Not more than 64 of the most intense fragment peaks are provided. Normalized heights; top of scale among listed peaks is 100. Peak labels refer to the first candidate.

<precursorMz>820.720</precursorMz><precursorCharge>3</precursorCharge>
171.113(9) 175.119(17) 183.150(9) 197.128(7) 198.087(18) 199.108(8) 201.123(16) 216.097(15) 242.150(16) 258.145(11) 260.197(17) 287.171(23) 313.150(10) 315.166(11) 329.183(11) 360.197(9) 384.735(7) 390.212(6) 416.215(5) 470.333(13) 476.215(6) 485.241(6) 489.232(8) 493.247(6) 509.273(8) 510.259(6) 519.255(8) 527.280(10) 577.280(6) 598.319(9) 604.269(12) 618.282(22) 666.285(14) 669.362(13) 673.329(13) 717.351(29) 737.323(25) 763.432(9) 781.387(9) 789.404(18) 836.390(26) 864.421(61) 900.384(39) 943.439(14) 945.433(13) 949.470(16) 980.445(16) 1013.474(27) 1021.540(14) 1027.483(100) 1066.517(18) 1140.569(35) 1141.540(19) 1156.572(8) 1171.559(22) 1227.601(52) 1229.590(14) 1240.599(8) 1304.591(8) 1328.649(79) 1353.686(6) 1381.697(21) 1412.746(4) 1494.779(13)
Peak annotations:
* 175.119 = y1
* 390.212 = y3
* 519.255 = y4
* 666.285 = y5
* 737.323 = y6
* 900.384 = y7
* 1013.474 = y8
* 1141.540 = y9
* 1304.591 = y10
* 242.150 = b2
* 329.183 = b3
* 527.280 = b5
* 1156.572 = b11
* 673.329 = y6-CH4SO
* 836.390 = y7-CH4SO
* 949.470 = y8-CH4SO
* 1240.599 = y10-CH4SO
* 509.273 = b5-H2O
* 510.259 = b5-NH3
Hits:
- QLSPTPGYPSQYQLYAM(ox)ENTR: almost certain, 99%
Modifications: oxidation on M17 | Calculated mass: 2459.1427 Da | Bonds covered: 12 of 20 | Taxon: Mus musculus | Neutral mass: 2459.138 Da | Order not fixed by the main ion series: Q1-L2, P4-T5, P6-Q11, N19-T20

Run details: organism=Mus musculus. The sample: material: nuclear extract; extract: GFP-trap immunoprecipitate. Proteolysis was carried out with trypsin. Data were collected with HCD fragmentation on Q Exactive HF-X.